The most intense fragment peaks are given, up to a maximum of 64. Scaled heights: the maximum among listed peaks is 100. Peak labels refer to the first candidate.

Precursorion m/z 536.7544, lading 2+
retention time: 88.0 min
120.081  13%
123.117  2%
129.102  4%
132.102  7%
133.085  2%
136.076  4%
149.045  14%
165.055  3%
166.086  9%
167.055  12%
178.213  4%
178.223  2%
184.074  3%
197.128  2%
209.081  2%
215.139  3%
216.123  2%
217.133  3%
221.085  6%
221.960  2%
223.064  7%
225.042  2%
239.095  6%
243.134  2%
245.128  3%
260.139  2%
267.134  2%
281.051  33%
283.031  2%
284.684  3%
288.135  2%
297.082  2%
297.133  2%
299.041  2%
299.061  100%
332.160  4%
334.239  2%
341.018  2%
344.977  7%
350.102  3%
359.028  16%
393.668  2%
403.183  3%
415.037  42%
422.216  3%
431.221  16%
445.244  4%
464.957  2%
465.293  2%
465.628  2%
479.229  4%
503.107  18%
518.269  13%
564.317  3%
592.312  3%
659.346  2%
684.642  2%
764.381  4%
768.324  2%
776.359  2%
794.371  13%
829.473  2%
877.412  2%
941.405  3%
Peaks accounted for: 132.102 is y1 +L; 245.128 is b2 +FP; 332.160 is b3 +S; 479.229 is b4 +F; 592.312 is b5 +I; 794.371 is b7 +SD; 941.405 is b8 +M[Oxidation]; 215.139 is y2-CH4SO; 764.381 is y7-CH4SO; 776.359 is b7-H2O; 877.412 is b8-CH4SO; 217.133 is a2; 564.317 is a5; 120.081 is F immonium
Proposed sequence: FPSFISDM[Oxidation]L
Confidence: 90%
Modified residues: oxidation on M8
Elemental formula: C50H73N9O15S
Precursor mass error: -0.4 ppm
Matched intensity: 15%
Cleavages seen: 6 of 8
Organism: Homo sapiens
Order not shown by the fragments: F1-P2, S6-D7

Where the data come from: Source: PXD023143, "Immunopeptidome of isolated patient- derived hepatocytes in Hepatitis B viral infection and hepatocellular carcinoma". Source organism: Homo sapiens. Protease digestion: not performed. Note that the data were acquired on Orbitrap Fusion Lumos with HCD fragmentation.